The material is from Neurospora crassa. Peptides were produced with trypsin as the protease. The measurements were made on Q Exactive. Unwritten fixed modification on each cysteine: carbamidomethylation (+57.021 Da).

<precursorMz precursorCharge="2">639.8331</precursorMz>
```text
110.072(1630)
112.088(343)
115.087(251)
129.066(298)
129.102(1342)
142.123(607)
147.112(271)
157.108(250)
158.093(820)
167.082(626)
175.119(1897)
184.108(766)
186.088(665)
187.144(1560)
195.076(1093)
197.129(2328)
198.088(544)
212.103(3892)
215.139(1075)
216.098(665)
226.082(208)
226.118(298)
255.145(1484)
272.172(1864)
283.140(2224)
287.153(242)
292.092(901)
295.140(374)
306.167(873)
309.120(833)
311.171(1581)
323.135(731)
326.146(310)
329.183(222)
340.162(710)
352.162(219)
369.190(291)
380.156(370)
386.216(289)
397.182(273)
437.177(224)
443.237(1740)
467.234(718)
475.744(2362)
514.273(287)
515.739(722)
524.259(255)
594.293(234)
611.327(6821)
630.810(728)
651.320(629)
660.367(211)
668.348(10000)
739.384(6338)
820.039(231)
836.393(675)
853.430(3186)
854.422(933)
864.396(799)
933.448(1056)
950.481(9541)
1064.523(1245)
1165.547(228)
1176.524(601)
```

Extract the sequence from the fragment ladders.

Converting the precursor at m/z 639.8331 (2+) to neutral mass gives 1277.652 Da.

Here is the y series, read from the C-terminus and starting from water plus a proton (19.018):
y1 175.119: +156.101 = R
y2 272.172: +97.053 = P
y3 386.216: +114.044 = N
y4 443.237: +57.021 = G
y5 514.273: +71.036 = A
y6 611.327: +97.054 = P
y(n) 739.384: +128.057 = a mass that would fit Q, or A + G
y(n) 853.430: +114.046 = N
y(n) 950.481: +97.051 = P
y(n) 1064.523: +114.042 = N
MH+ minus the last y ion: 214.14 = a mass that would fit L/I + T

The b series goes from the N-terminus, and its starting value is a proton (1.007):
b2 215.139: +214.132 = a mass that would fit L/I + T
b3 329.183: +114.044 = N

The steps fix <gap 214.132>NPN<gap 128.057>PAGNPR, where a mass stands for residues that they leave open.

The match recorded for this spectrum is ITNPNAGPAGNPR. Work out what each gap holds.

214.132 Da is IT, whose residues add up to 214.132.
128.057 Da is AG, whose residues add up to 128.059.
The whole peptide comes to 1277.648 Da, against 1277.652 measured.

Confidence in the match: firm
Labelled peaks:
m/z 112.088: Imm-R-NH3
m/z 129.066: internal AG
m/z 157.108: y1-H2O
m/z 158.093: y1-NH3
m/z 175.119: y1
m/z 184.108: internal NP-CO
m/z 186.088: internal NA
m/z 187.144: a2
m/z 197.129: b2-H2O
m/z 198.088: internal TN-H2O
m/z 212.103: internal NP
m/z 215.139: b2
m/z 216.098: internal TN
m/z 226.118: internal AGP
m/z 255.145: y2-NH3
m/z 272.172: y2
m/z 283.140: internal PNA
m/z 306.167: y6^2
m/z 311.171: b3-H2O
m/z 326.146: internal NPN
m/z 329.183: b3
m/z 340.162: internal PNAG
m/z 369.190: y3-NH3
m/z 386.216: y3
m/z 397.182: internal NPNA
m/z 443.237: y4
m/z 467.234: y10-NH3^2
m/z 475.744: y10^2
m/z 514.273: y5
m/z 594.293: b6-NH3
m/z 611.327: y6
m/z 739.384: y8
m/z 853.430: y9
m/z 933.448: y10-NH3
m/z 950.481: y10
m/z 1064.523: y11